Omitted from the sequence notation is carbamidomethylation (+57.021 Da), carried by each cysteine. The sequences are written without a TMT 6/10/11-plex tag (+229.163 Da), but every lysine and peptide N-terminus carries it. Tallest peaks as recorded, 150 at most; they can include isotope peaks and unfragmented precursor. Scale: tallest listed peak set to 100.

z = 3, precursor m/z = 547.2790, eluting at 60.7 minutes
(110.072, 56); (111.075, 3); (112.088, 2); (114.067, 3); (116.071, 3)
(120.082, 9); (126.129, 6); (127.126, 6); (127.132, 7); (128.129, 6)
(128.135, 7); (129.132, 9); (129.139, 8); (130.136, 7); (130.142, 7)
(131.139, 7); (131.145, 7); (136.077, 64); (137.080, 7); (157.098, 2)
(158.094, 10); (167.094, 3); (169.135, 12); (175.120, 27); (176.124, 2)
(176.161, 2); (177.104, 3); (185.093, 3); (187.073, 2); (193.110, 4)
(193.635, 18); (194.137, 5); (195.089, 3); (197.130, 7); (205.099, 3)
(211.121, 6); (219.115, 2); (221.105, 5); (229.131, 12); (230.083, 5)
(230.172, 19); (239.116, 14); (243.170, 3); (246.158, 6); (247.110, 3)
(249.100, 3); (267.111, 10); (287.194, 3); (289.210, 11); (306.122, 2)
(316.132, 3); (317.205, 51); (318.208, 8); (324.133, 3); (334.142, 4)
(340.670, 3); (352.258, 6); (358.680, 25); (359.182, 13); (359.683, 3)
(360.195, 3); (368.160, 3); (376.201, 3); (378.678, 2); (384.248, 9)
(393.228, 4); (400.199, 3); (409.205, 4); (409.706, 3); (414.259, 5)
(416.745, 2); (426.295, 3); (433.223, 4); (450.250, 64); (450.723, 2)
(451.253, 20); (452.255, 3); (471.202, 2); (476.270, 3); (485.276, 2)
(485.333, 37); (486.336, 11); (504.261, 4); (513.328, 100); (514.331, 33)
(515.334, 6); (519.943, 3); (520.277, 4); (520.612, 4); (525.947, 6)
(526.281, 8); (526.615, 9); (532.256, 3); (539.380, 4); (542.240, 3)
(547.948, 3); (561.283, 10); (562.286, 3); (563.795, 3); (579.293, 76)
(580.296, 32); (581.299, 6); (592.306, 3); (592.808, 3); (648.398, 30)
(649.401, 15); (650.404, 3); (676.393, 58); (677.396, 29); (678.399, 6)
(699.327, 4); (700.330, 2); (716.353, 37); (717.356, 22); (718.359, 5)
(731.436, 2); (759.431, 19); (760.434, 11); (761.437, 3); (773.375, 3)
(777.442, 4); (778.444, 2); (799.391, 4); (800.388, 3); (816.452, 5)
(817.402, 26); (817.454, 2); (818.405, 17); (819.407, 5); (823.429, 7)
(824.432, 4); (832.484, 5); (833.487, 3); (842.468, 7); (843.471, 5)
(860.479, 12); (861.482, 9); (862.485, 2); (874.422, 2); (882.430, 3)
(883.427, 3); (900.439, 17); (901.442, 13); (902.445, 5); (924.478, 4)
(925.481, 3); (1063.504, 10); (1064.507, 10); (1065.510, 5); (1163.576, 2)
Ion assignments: 110.072 -> H immonium; 111.075 -> H immonium isotope; 112.088 -> R-NH3 immonium; 120.082 -> F immonium; 126.129 -> tag reporter; 127.126 -> tag reporter; 127.132 -> tag reporter; 128.129 -> tag reporter; 128.135 -> tag reporter; 129.132 -> tag reporter; 129.139 -> tag reporter; 130.136 -> tag reporter; 130.142 -> tag reporter; 131.139 -> tag reporter; 131.145 -> tag reporter; 136.077 -> Y immonium; 137.080 -> Y immonium isotope; 158.094 -> y1-NH3; 169.135 -> int(PV-CO); 175.120 -> y1; 176.124 -> y1 isotope; 177.104 -> int(GF-CO); 187.073 -> int(EG); 197.130 -> int(PV); 205.099 -> int(GF); 211.121 -> int(TH-CO); 219.115 -> int(FA); 221.105 -> int(TH-H2O); 229.131 -> y2-NH3; 230.172 -> intact tag; 239.116 -> int(TH); 246.158 -> y2; 249.100 -> int(HE-H2O); 267.111 -> int(HE); 289.210 -> a1; 306.122 -> int(HEG-H2O); 316.132 -> int(EGF-H2O); 317.205 -> b1; 318.208 -> b1 isotope; 324.133 -> int(HEG); 334.142 -> int(EGF); 358.680 -> y6++; 359.182 -> y6++ isotope; 359.683 -> y6++ 2nd isotope; 360.195 -> int(PVY); 368.160 -> int(THE); 376.201 -> y3-NH3; 393.228 -> y3; 400.199 -> y7-H2O++; 409.205 -> y7++; 409.706 -> y7++ isotope; 414.259 -> b2; 433.223 -> y4-NH3; 450.250 -> y4; 451.253 -> y4 isotope; 452.255 -> y4 2nd isotope; 471.202 -> int(HEGF); 485.333 -> a3; 486.336 -> a3 isotope; 513.328 -> b3; 514.331 -> b3 isotope; 515.334 -> b3 2nd isotope; 525.947 -> precursor-CH4SO+++; 526.281 -> precursor-CH4SO+++ isotope; 526.615 -> precursor-CH4SO+++ 2nd isotope; 561.283 -> y5-H2O; 562.286 -> y5-H2O isotope; 579.293 -> y5; 580.296 -> y5 isotope; 581.299 -> y5 2nd isotope; 648.398 -> a4; 649.401 -> a4 isotope; 650.404 -> a4 2nd isotope; 676.393 -> b4; 677.396 -> b4 isotope; 678.399 -> b4 2nd isotope; 699.327 -> y6-NH3; 700.330 -> y6-NH3 isotope; 716.353 -> y6; 717.356 -> y6 isotope; 718.359 -> y6 2nd isotope; 759.431 -> b5-CH4SO; 760.434 -> b5-CH4SO isotope; 761.437 -> b5-CH4SO 2nd isotope; 799.391 -> y7-H2O; 800.388 -> y7-H2O isotope; 817.402 -> y7; 818.405 -> y7 isotope; 819.407 -> y7 2nd isotope; 823.429 -> b5; 824.432 -> b5 isotope; 860.479 -> b6-CH4SO; 861.482 -> b6-CH4SO isotope; 862.485 -> b6-CH4SO 2nd isotope; 900.439 -> y8-CH4SO; 901.442 -> y8-CH4SO isotope; 902.445 -> y8-CH4SO 2nd isotope; 924.478 -> b6; 925.481 -> b6 isotope; 1063.504 -> y9-CH4SO; 1064.507 -> y9-CH4SO isotope; 1065.510 -> y9-CH4SO 2nd isotope
First choice: SPVYM[Oxidation]THEGFAR - firm, 99%
Molecular formula: C70[13C]4H111N18[15N]O21S; Calculated mass: 1638.8027 Da; Precursor error: +7.6 ppm; Bonds covered: 11 of 11; Observed mass: 1638.815 Da

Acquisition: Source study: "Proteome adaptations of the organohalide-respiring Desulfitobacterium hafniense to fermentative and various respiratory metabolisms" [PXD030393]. Biological source: Desulfitobacterium hafniense DCB-2. Recorded for this sample: strain: DCB-2; material: cells; extract: OFF-Gel peptide fraction; fraction: 09. The digesting enzyme was trypsin. Setup: Orbitrap Fusion Lumos, HCD.